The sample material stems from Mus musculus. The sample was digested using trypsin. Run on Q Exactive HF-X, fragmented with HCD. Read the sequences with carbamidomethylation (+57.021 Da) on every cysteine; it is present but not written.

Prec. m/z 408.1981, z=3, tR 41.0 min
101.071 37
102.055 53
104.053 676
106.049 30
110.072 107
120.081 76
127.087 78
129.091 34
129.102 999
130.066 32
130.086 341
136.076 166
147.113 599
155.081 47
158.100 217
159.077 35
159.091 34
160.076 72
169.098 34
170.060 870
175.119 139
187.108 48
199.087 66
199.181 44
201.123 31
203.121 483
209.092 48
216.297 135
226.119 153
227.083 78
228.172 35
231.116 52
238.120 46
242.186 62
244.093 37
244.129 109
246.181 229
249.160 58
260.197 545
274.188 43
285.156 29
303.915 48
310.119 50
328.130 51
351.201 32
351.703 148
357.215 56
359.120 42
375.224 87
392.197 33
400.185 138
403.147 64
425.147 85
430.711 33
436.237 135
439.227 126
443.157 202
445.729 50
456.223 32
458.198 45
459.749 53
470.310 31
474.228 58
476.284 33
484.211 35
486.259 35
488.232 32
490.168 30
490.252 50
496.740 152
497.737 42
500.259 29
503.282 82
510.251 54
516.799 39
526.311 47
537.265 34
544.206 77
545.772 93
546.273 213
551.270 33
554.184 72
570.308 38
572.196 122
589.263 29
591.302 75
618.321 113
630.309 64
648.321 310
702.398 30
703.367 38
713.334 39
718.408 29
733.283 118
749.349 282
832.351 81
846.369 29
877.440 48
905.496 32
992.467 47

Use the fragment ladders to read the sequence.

The precursor ion at m/z 408.1981 carries charge 3+, so its neutral mass is 1221.572 Da.

y series, C-terminal end first, starting from the mass of water plus a proton (19.018):
y1 147.113: +128.095 = K
y2 260.197: +113.084 = L/I
y3 375.224: +115.027 = D
y4 503.282: +128.058 = Q
y6 749.349: +246.067 = perhaps D + M (order unknown)
y7 877.440: +128.091 = K
y8 992.467: +115.027 = D
Difference between MH+ and the last y ion: 230.11 = perhaps M + V (order unknown)

So far the sequence reads [gap 230.11]DK[gap 246.067]QDLK, with masses in place of the unread parts. L is written for L/I.

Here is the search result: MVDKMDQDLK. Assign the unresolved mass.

Gap 230.11 -> MV (230.109)
Gap 246.067 -> MD (246.067)
Whole peptide: calculated 1221.573 Da, measured 1221.572.

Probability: 99%
Ion assignments: 101.071 imm. Q; 104.053 imm. M; 129.102 y1-H2O; 130.086 y1-NH3; 147.113 y1; 203.121 a2; 231.116 b2; 242.186 y2-H2O; 260.197 y2; 328.130 b3-H2O; 357.215 y3-H2O; 359.120 internal-DQD; 375.224 y3; 430.711 y7-NH3++; 439.227 y7++; 456.223 b4-H2O; 486.259 y4-NH3; 488.232 y8-NH3++; 496.740 y8++; 503.282 y4; 537.265 y9-H2O++; 546.273 y9++; 749.349 y6; 877.440 y7; 992.467 y8